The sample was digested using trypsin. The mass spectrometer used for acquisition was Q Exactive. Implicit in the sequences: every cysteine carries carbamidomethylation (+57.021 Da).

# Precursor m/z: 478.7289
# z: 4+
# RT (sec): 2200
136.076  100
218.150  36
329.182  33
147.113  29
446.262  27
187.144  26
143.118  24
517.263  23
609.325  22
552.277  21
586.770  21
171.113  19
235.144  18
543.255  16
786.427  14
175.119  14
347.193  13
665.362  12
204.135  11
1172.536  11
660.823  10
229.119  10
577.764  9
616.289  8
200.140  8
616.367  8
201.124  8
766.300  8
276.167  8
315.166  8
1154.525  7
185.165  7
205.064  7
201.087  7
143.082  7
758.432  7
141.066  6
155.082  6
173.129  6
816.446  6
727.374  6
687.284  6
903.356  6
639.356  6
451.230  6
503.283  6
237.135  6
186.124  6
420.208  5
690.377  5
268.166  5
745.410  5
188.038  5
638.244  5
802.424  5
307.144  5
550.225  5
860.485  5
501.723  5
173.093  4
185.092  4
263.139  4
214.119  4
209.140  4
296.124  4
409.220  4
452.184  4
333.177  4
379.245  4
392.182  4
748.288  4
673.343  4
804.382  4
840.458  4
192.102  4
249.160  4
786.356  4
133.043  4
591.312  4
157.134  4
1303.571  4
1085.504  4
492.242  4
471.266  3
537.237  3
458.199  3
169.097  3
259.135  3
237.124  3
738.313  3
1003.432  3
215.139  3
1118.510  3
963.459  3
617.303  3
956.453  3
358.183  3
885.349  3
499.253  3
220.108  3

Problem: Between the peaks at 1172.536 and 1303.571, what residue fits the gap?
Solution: The spacing comes out at 131.035. That corresponds to methionine (M), residue mass 131.040.

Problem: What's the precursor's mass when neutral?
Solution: 1910.886 Da [(m/z − 1.00728) × 4].

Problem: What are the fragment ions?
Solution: [(147.11, "y1 +K"), (218.15, "y2 +A"), (347.19, "y3 +E"), (446.26, "y4 +V"), (609.33, "y5 +Y"), (171.11, "b2 +AV"), (956.45, "b8"), (1085.50, "b9 +E"), (543.26, "b9++"), (1172.54, "b10 +S"), (586.77, "b10++"), (1303.57, "b11 +M"), (200.14, "y2-H2O"), (201.12, "y2-NH3"), (329.18, "y3-H2O"), (591.31, "y5-H2O"), (1154.53, "b10-H2O"), (577.76, "b10-H2O++"), (143.12, "a2"), (173.09, "int. EA-CO"), (201.09, "int. EA"), (209.14, "int. VH-CO"), (229.12, "int. VE"), (235.14, "int. YV-CO"), (237.14, "int. VH"), (263.14, "int. YV"), (392.18, "int. YVE"), (550.23, "int. YRDD"), (136.08, "Imm-Y")]

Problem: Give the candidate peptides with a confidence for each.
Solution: AVVHYRDDESMYVEAK
Estimated probability: 0.99

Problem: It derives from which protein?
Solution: Arp2/3 complex 34 kDa subunit (arpc2, A0A8C4FDQ0), residues 142 to 157.

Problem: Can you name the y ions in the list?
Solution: y1, y2, y3, y4 and y5.

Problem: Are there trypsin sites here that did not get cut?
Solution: 1 left uncut: after R6.